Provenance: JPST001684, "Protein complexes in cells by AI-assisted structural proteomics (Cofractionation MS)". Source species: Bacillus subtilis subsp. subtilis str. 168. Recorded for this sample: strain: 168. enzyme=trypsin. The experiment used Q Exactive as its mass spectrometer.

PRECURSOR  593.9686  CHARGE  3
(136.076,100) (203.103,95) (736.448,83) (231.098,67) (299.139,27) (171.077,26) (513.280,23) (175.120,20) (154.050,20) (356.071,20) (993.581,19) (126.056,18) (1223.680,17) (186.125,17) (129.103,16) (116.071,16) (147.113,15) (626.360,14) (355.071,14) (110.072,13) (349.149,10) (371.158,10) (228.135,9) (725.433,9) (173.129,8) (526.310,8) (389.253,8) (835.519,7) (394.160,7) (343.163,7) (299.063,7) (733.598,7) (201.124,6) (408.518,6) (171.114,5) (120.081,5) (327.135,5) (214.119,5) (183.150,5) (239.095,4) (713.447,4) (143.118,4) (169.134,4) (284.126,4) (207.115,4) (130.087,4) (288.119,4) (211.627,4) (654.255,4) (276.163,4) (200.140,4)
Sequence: SE[+14.0157]YYSE[+14.0157]GTVPLHTLR 90%
Modifications: methylation on E2 and methylation on E6
Precursor mass error: +0.0 ppm
Share of listed intensity explained: 62%
Protein match: Small ribosomal subunit protein uS3 (rpsC, P21465)
Position in protein: 164-178
Species: Bacillus subtilis
Precursor neutral mass: 1778.884 Da
Ions assigned:
mz,ion
175.120,y1
389.253,y3
526.310,y4
736.448,y6
835.519,y7
993.581,y9
1223.680,y11
231.098,b2
394.160,b3
186.125,y3-H2O²⁺
203.103,a2
173.129,int TV-CO
201.124,int TV
288.119,int SE[+14.0157]G
299.139,int YY-CO
327.135,int YY
110.072,imm(H)
136.076,imm(Y)